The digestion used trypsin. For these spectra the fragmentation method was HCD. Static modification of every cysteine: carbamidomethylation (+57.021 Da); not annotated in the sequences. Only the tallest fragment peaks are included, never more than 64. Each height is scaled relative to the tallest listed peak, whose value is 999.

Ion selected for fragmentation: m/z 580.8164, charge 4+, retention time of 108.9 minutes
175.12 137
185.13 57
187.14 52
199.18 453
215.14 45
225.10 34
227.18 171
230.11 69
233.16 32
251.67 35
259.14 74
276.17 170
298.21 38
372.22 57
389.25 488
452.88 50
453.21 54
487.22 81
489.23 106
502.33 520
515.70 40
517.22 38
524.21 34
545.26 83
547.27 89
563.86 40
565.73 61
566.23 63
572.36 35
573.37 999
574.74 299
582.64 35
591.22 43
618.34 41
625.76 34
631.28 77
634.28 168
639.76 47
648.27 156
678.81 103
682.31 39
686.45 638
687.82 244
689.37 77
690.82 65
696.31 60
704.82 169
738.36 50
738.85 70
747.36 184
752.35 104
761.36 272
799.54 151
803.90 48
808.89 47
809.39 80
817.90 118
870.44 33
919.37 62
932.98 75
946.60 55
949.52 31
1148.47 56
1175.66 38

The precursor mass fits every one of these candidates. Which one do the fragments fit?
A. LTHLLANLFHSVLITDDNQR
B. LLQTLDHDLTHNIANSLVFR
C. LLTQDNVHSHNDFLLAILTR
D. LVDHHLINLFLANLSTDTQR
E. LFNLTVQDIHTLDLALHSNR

(C)

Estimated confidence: firm
Ion assignments: 175.12 [y1], 185.13 [int LA], 187.14 [int LT-CO], 199.18 [a2], 215.14 [int LT], 225.10 [int HS], 227.18 [b2], 230.11 [int TQ], 251.67 [y4^2], 259.14 [y2-NH3], 276.17 [y2], 298.21 [int LLA], 372.22 [y3-NH3], 389.25 [y3], 502.33 [y4], 573.37 [y5], 678.81 [b12-H2O^2], 686.45 [y6], 687.82 [b12^2], 752.35 [b13-H2O^2], 761.36 [b13^2], 799.54 [y7], 808.89 [b14-H2O^2], 809.39 [b14-NH3^2], 817.90 [b14^2], 932.98 [y16^2], 946.60 [y8]